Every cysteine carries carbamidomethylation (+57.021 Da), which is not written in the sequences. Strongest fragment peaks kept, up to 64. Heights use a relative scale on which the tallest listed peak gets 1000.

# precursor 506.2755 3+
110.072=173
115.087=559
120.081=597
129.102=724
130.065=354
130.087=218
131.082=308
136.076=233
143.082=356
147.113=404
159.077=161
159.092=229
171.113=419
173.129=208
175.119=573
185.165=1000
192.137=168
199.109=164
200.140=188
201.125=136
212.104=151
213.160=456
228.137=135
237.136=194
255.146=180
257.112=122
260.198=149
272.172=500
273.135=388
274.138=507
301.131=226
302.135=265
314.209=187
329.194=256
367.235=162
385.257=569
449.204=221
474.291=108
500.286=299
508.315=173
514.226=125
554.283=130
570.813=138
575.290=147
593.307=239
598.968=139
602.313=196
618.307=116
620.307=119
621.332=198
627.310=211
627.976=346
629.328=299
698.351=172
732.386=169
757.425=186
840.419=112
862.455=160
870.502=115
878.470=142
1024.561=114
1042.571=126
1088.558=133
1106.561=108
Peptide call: VLTPPMGTVM[+15.9949]DVLK (high)
Molecular formula: C67H117N15O20S2; Intensity explained: 28%; From protein: Transforming growth factor-beta-induced protein ig-h3 (TGFBI, Q15582); Residues: 497-510; Observed mass: 1515.805 Da; Order taken from the database: V1-L2, G7-V9, D11-V12
Explained peaks:
| m/z | ion |
|---|---|
| 185.165 | a2 |
| 129.102 | y1-H2O |
| 213.160 | b2 |
| 147.113 | y1 |
| 593.307 | y11-H2O++ |
| 130.087 | y1-NH3 |
| 621.332 | y5 |
| 602.313 | y11++ |
| 314.209 | b3 |
| 508.315 | b5 |
| 260.198 | y2 |
| 878.470 | y8 |
| 1088.558 | y10-H2O |
| 1042.571 | y10-CH4SO |
| 474.291 | y4 |
| 1106.561 | y10 |

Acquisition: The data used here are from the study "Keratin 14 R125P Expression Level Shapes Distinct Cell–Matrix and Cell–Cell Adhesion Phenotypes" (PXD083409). Taxon: Homo sapiens. Experimental condition: material: integrin adhesion complexes from keratinocytes; time: 72 h culture; extract: DTBP-crosslinked integrin adhesion complex isolation, in-gel trypsin digestion. The sample was digested using trypsin. Acquisition was done on Q Exactive HF.